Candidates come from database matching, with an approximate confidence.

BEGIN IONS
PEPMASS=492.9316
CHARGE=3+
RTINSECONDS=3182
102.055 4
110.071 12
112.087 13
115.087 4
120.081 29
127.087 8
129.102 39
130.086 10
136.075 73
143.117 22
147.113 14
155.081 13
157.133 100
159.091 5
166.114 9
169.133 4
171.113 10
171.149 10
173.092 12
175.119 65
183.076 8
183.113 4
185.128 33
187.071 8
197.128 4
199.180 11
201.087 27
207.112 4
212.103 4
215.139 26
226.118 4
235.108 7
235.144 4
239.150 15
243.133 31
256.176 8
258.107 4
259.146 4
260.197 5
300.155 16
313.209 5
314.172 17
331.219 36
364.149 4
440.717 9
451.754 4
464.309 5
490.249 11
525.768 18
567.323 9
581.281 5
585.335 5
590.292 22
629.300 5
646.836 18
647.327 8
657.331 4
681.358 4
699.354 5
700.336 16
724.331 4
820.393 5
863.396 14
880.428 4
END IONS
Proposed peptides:
  ALIEAVYAEADRR | confident, 99%
Molecular formula: C64H105N19O21; Monoisotopic mass: 1475.7732 Da; Bond coverage: 8 of 12; Measured neutral mass: 1475.773 Da
What each peak is:
Imm-E	102.06
Imm-R-NH3	112.09
Imm-Y	136.08
AV-CO internal	143.12
a2	157.13
y2++	166.11
AV internal	171.11
EA-CO internal	173.09
y1	175.12
EA-H2O internal	183.08
b2	185.13
AD internal	187.07
EA internal	201.09
YA-CO internal	207.11
IE-CO internal	215.14
YA internal	235.11
IE internal	243.13
y4++	259.15
EAV internal	300.16
y2-H2O	313.21
IEA internal	314.17
y2	331.22
YAE internal	364.15
y7++	440.72
y8++	490.25
y9++	525.77
y10-H2O++	581.28
y10++	590.29
y5-NH3	629.30
y11++	646.84
y6-H2O	699.35
y6-NH3	700.34
y7-NH3	863.40
y7	880.43

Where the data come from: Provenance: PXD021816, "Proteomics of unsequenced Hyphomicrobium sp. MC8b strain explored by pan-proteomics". The origin of the sample is Hyphomicrobium sp. MC8b. Recorded for this sample: strain: MC8b; material: cells; medium: mineral minimal medium; time: exponential phase; genome: PRJEB40967. Proteins were proteolysed with trypsin. Instrument = Q Exactive HF.